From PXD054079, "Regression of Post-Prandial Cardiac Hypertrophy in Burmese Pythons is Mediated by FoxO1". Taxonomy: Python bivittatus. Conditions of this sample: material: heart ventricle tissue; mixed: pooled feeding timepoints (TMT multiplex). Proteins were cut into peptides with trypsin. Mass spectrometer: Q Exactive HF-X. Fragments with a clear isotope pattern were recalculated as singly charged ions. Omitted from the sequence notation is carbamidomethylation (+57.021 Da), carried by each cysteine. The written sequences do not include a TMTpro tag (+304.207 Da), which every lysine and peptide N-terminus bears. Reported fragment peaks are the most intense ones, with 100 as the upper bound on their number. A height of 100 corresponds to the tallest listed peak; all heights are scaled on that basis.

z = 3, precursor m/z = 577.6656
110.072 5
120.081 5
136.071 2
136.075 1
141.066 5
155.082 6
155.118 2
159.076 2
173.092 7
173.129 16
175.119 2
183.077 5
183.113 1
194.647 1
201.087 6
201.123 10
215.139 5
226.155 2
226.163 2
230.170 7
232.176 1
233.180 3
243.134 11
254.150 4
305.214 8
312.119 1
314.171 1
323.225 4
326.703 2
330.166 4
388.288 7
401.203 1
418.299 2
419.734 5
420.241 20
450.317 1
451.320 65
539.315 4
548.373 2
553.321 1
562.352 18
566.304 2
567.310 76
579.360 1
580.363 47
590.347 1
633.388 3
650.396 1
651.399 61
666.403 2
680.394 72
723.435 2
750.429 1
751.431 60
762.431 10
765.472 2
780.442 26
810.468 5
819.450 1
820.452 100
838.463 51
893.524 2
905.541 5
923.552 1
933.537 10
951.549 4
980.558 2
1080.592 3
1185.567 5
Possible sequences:
1. DFIASLEAEK | 99%
Modifications: only the fixed ones | Formula: C66[13C]14H129N13[15N]4O24 | Matched intensity: 90% | Backbone bonds with an ion: 9 of 9 | Source protein: Microtubule-associated protein (MAP4, A0A9F5IVT9) | Position in protein: 28-37 | Taxon: Python bivittatus | Precursor neutral mass: 1729.975 Da
Peaks accounted for: 820.452 = b5-H2O, 567.310 = b2, 680.394 = b3, 451.320 = y1, 651.399 = y3, 751.431 = b4, 838.463 = b5, 580.363 = y2, 780.442 = y4, 420.241 = b1, 562.352 = y2-H2O, 173.129 = SL-CO internal, 243.134 = LE internal, 933.537 = b6-H2O, 201.123 = SL internal, 762.431 = y4-H2O, 305.214 = intact tag, 173.092 = EA-CO internal, 201.087 = EA internal, 141.066 = AS-H2O internal, 810.468 = a5, 183.077 = EA-H2O internal, 120.081 = immonium F, 215.139 = LE-CO internal, 330.166 = SLE internal, 539.315 = a2, 951.549 = b6, 1080.592 = b7, 633.388 = y3-H2O, 159.076 = AS internal, 893.524 = y5, 226.163 = y1^2, 980.558 = y6, 723.435 = a4, 183.113 = SL-H2O internal, 401.203 = ASLE internal, 314.171 = LEA internal, 923.552 = a6